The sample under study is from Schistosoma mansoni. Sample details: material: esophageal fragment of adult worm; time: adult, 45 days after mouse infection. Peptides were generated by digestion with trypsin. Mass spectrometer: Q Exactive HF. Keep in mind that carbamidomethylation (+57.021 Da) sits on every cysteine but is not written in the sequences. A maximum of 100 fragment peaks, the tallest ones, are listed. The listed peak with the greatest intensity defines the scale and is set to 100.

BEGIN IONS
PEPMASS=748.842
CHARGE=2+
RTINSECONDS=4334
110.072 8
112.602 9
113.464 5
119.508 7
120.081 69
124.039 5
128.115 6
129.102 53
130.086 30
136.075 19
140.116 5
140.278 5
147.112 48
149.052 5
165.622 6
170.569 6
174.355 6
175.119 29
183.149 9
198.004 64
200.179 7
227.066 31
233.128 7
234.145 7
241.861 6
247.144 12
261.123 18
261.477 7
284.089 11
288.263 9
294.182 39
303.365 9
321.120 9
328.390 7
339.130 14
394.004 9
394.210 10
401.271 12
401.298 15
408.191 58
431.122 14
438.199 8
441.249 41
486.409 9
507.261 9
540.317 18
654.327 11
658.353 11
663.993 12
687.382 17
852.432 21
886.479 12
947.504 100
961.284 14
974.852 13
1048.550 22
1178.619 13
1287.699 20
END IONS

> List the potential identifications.
EDGM[+15.9949]TPYFVFFK, probability 99%

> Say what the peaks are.
147.112 is y1; 294.182 is y2; 441.249 is y3; 540.317 is y4; 687.382 is y5; 947.504 is y7; 1048.550 is y8; 129.102 is y1-H2O; 130.086 is y1-NH3; 227.066 is b2-H2O; 284.089 is b3-H2O; 431.122 is b4-H2O; 233.128 is PY-CO internal; 247.144 is FV internal; 261.123 is PY internal; 394.210 is FVF internal; 408.191 is PYF internal; 507.261 is PYFV internal; 654.327 is PYFVF internal; 120.081 is immonium F; 136.075 is immonium Y

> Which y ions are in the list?
y1, y2, y3, y4, y5, y7 and y8.

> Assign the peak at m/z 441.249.
m/z 441.249 = y3; the last 3 residues (FFK), charge 1+.